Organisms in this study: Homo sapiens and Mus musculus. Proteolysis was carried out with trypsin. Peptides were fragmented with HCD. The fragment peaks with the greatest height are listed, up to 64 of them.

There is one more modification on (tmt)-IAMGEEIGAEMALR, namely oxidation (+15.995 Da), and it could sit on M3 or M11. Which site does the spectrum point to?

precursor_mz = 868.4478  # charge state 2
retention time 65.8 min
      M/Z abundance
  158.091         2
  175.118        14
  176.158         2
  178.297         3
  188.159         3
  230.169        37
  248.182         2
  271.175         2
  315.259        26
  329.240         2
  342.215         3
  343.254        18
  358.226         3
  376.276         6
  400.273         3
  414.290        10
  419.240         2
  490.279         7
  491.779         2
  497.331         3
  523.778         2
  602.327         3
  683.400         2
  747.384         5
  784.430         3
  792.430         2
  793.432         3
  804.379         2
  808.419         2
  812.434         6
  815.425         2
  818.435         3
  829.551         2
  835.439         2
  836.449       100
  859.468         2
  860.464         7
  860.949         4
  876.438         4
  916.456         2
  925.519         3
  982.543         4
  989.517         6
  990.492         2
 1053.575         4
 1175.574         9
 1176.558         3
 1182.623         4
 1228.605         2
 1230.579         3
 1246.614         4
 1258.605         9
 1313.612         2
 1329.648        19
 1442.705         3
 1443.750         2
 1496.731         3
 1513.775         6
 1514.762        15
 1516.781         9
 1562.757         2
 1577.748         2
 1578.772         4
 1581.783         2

y4 at 490.279, y8 at 860.464 and y11 at 1175.574: consistent with M3, not with M11. The modification sits at M3, so the peptide is (tmt)-IAM(ox)GEEIGAEMALR.

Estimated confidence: almost certain, 99%
Peak assignments:
precursor-CH4SO++ 836.45
tag ion 230.17
a1 315.26
y13-CH4SO 1329.65
b1 343.25
y1 175.12
b2 414.29
y11 1175.57
y12-CH4SO 1258.61
y8 860.46
y4 490.28
b6-CH4SO 812.43
b7 989.52
b5 747.38
b10-CH4SO 1182.62
b9-CH4SO 1053.58
b6 876.44
b10 1246.61
b8-CH4SO 982.54
b7-CH4SO 925.52
b3-CH4SO 497.33
y3-NH3 342.22
y1-NH3 158.09
b10-H2O 1228.61
y2-NH3 271.18